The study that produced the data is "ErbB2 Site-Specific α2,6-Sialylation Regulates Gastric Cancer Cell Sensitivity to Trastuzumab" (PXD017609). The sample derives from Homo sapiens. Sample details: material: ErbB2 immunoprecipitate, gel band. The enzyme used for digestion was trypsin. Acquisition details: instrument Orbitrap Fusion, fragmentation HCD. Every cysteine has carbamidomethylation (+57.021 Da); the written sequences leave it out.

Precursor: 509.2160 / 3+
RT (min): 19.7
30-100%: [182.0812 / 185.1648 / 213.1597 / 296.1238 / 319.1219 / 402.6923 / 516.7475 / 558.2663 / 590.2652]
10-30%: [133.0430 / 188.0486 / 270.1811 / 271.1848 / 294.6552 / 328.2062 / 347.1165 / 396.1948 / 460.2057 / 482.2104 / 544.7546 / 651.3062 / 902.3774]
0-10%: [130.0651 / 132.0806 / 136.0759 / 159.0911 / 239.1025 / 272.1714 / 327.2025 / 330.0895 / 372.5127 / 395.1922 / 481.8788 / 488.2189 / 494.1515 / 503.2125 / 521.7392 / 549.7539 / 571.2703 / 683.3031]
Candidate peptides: {"CWM(ox)IDSECRPR": "secure, 99%"}
Theoretical neutral mass: 1524.6272 Da | Share of listed intensity explained: 56% | Backbone bonds with an ion: 7 of 10 | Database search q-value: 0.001 | Protein match: Receptor tyrosine-protein kinase erbB-2 (ERBB2, P04626) | Position in protein: 958-968 | Precursor neutral mass: 1524.626 Da | Stretches of unproven order: S6-E7, C8-R9, P10-R11
Identified fragments:
558.2663 → y9-CH4SO 2+
402.6923 → y6 2+
516.7475 → y8 2+
319.1219 → a2
590.2652 → y9 2+
460.2057 → y7 2+
651.3062 → y10-CH4SO 2+
294.6552 → y4 2+
133.0430 → a1
347.1165 → b2
902.3774 → y7-NH3
272.1714 → y2
683.3031 → y10 2+
503.2125 → prec-H2O 3+
159.0911 → Imm-W
571.2703 → y4-NH3
494.1515 → b3